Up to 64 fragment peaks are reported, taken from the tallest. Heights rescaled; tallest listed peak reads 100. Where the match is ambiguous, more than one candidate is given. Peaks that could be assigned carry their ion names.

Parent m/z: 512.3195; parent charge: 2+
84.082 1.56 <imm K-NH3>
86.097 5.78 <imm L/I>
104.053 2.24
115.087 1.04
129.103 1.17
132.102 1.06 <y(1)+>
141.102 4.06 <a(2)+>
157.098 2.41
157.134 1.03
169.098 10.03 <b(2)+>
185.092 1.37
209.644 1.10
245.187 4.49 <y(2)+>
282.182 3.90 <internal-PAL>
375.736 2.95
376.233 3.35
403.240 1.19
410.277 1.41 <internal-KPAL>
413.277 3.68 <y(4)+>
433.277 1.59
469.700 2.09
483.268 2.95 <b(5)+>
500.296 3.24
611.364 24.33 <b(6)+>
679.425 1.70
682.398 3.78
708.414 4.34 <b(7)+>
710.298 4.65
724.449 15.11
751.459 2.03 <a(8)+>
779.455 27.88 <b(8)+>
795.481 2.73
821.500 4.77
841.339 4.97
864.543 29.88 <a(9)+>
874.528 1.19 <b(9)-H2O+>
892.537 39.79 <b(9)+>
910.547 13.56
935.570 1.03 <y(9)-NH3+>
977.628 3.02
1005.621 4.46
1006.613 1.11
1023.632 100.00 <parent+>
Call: APRSAKPALL
Certainty: 99%
Modifications: none | Elemental formula: C46H82N14O12 | Monoisotopic mass: 1022.6237 Da | Precursor mass error: +0.8 ppm | Cleavages seen: 6 of 9 | Observed mass: 1022.624 Da | Stretches of unproven order: A1-P2, R3-A5

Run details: The sample under study is from Homo sapiens. Tumor homogenized in CHAPS lysis buffer; MHC class I peptides immunoprecipitated with W6/32 antibody beads, dried; nano-LC C18 56-min gradient on Q Exactive HF, data-dependent top-20 MS/MS. Experimental condition: material: ovarian tumor tissue; clinical group: high-grade serous ovarian carcinoma; extract: MHC class I immunoprecipitated peptides (W6/32). Digestion: none; peptides measured without protease treatment. Measured on Q Exactive HF.